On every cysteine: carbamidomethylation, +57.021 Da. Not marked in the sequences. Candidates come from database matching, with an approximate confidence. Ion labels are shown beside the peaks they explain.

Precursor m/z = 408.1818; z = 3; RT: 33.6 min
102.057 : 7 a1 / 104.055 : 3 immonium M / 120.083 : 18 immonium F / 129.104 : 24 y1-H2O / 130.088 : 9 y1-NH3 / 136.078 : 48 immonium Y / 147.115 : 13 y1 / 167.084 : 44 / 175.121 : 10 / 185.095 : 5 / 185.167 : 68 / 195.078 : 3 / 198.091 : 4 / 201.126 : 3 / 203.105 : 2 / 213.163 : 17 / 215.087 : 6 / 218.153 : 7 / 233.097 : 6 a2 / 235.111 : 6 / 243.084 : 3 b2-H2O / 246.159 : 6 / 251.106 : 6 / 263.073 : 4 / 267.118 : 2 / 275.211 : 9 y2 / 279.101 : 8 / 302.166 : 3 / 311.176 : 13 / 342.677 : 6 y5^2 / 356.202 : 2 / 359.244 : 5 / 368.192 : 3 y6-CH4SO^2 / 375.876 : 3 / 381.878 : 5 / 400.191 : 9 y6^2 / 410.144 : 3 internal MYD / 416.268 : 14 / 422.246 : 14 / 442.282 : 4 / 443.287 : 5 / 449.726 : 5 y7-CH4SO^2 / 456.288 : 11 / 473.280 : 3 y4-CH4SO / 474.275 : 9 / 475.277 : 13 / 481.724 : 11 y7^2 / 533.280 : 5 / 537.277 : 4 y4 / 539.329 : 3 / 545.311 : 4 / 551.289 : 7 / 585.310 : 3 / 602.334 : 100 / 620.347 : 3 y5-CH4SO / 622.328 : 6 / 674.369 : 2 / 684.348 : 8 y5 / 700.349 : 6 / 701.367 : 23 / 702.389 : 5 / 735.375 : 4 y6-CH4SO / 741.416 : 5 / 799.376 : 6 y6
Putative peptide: EMYDFM[Oxidation]DKK
Assignment confidence: 99%
Modified residues: oxidation on M6
Calculated monoisotopic mass: 1221.5046 Da
Mass error: +15.5 ppm
Matched intensity: 30%
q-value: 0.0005
Protein's organism: Carnobacterium divergens
Neutral mass: 1221.524 Da

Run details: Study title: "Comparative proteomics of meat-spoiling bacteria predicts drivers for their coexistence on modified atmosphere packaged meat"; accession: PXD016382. The sample: material: bacterial cells; medium: meat simulation medium; time: exponential growth phase. The proteins had been digested by trypsin. MS/MS on Q Exactive HF-X, fragmentation by HCD.